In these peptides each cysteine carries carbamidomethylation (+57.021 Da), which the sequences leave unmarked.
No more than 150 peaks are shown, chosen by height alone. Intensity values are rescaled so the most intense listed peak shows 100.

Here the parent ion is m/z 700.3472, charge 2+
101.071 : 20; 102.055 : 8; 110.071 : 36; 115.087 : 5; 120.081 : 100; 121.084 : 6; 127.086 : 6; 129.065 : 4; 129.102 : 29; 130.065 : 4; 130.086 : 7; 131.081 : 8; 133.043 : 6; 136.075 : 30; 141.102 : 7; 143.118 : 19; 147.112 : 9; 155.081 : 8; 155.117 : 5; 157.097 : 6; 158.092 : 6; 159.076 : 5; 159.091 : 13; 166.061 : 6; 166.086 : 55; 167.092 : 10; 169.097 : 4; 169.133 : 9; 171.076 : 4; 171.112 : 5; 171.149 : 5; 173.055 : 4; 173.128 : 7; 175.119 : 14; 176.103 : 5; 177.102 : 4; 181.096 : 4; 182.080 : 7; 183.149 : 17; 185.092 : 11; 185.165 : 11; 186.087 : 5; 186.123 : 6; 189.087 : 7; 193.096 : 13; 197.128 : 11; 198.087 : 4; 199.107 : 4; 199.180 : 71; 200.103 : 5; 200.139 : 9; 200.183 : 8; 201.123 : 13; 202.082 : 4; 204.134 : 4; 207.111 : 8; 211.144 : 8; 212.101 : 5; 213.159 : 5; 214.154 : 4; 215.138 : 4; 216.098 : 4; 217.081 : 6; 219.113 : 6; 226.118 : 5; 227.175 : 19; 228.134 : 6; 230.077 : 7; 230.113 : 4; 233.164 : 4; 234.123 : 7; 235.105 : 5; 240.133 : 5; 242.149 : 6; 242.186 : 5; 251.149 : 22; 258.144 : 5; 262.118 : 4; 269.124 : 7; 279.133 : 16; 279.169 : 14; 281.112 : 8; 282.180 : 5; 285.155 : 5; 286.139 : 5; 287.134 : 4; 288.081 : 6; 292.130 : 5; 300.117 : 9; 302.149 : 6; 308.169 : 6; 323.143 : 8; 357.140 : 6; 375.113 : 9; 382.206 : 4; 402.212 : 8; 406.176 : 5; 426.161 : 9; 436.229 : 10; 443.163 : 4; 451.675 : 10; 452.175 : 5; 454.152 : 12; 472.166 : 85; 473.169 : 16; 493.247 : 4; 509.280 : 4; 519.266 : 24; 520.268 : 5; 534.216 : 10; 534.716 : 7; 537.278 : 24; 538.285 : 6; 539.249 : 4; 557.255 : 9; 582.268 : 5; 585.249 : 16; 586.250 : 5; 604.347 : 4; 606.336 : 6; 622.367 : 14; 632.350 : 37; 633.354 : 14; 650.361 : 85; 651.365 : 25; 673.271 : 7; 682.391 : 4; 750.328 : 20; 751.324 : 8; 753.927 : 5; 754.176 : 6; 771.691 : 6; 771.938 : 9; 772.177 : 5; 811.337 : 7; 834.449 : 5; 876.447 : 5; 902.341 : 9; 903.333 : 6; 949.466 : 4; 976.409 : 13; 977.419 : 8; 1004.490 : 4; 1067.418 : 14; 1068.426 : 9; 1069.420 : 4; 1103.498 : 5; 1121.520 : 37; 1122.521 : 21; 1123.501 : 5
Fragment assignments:
mz,ion
166.086,y1
279.169,y2
750.328,y7
251.149,b2
308.169,b3
436.229,b4
537.278,b5
650.361,b6
834.449,b8
949.466,b9
1121.520,b11
519.266,b5-H2O
632.350,b6-H2O
509.280,a5
622.367,a6
269.124,GQT-H2O internal
286.139,GDI internal
287.134,GQT internal
288.081,DGD internal
300.117,PSD internal
323.143,HGQ internal
357.140,PSDG internal
375.113,SDGD internal
472.166,PSDGD internal
585.249,PSDGDI internal
101.071,Imm-Q
110.071,Imm-H
120.081,Imm-F
121.084,Imm-F M+1
473.169,PSDGD internal M+1
520.268,b5-H2O M+1
538.285,b5 M+1
586.250,PSDGDI internal M+1
633.354,b6-H2O M+1
651.365,b6 M+1
1122.521,b11 M+1
Candidates, best first:
1. IHGQTIPSDGDIF (almost certain, 99%)
Elemental formula: C62H94N16O21; Calculated mass: 1398.6779 Da; Precursor mass error: +1.4 ppm; Bonds covered: 9 of 12; Cleavage: one end was not made by the enzyme; Residues whose order the peaks leave open: I1-H2, P7-S8, G10-D11

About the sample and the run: Sample conditions: material: liver. The proteins had been digested by trypsin. Fragmentation | HCD.